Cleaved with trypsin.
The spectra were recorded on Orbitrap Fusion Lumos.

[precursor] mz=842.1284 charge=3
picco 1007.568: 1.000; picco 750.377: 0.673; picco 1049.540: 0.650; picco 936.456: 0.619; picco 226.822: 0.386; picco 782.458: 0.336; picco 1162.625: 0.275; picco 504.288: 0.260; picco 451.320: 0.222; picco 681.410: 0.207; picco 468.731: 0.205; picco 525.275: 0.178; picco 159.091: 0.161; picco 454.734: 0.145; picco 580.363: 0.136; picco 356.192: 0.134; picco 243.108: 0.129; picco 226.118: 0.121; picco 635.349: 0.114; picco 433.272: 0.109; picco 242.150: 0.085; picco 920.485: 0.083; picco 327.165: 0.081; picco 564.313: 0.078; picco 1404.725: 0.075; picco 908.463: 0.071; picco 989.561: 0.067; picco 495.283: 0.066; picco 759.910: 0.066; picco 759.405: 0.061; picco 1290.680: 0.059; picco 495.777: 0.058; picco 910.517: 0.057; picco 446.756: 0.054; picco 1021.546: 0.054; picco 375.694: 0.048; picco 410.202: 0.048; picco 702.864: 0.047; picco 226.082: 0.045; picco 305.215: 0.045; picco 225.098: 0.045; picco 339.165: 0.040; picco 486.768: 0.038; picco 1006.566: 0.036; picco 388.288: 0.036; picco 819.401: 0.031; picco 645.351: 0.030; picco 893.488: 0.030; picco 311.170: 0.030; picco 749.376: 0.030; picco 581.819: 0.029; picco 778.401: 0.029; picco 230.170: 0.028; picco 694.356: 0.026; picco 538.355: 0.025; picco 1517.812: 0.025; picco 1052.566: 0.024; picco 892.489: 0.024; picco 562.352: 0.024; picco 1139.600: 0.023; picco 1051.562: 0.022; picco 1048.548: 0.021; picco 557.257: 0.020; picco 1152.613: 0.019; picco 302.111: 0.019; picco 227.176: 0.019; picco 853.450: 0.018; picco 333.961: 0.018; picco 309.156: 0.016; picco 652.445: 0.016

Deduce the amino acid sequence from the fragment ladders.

The 3+ precursor at m/z 842.1284 corresponds to a neutral mass of 2523.363 Da.

Reading from the C-terminal end, the y series starts at water plus a proton (19.018):
y1 451.320: +432.302 = K(+304.21)
y2 580.363: +129.043 = E
y3 681.410: +101.047 = T
y4 782.458: +101.048 = T
y5 910.517: +128.059 = Q
y6 1007.568: +97.051 = P
Step from the last y ion to MH+: 1516.80 = unidentified residues

b series, read from the N-terminus, beginning at a proton (1.007):
b1 433.272: +432.265 = Q with the terminal +304.21
b2 564.313: +131.041 = M
b3 635.349: +71.036 = A
b4 750.377: +115.028 = D
b5 936.456: +186.079 = W
b6 1049.540: +113.084 = L/I
b7 1162.625: +113.085 = L/I
b8 1290.680: +128.055 = Q
b9 1404.725: +114.045 = N
b10 1517.812: +113.087 = L/I

The match is the peptide [TMTpro]-QMADWLIQNIPQTTEK[TMTpro]. Its calculated mass is 2523.365 Da. The masses do not tell L from I, so that choice is not read from the ladders.

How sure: 0.99
Annotation: immonium W (159.091); int(PQ) (226.118); int(LI) (227.176); int(IQ) (242.150); int(QN) (243.108); int(DW) (302.111); whole tag (305.215); int(PQT-H2O) (309.156); int(PQT) (327.165); int(IQN) (356.192); b1 (433.272); y5-H2O++ (446.756); y1 (451.320); y6-H2O++ (495.283); y6-NH3++ (495.777); y6++ (504.288); int(PQTTE) (557.257); y2-H2O (562.352); b2 (564.313); y2 (580.363); b3 (635.349); y3 (681.410); b4 (750.377); y4 (782.458); y5-NH3 (893.488); a5 (908.463); y5 (910.517); b5 (936.456); y6-H2O (989.561); y6 (1007.568); a6 (1021.546); b6 (1049.540); b7 (1162.625); b8 (1290.680); b9 (1404.725); b10 (1517.812)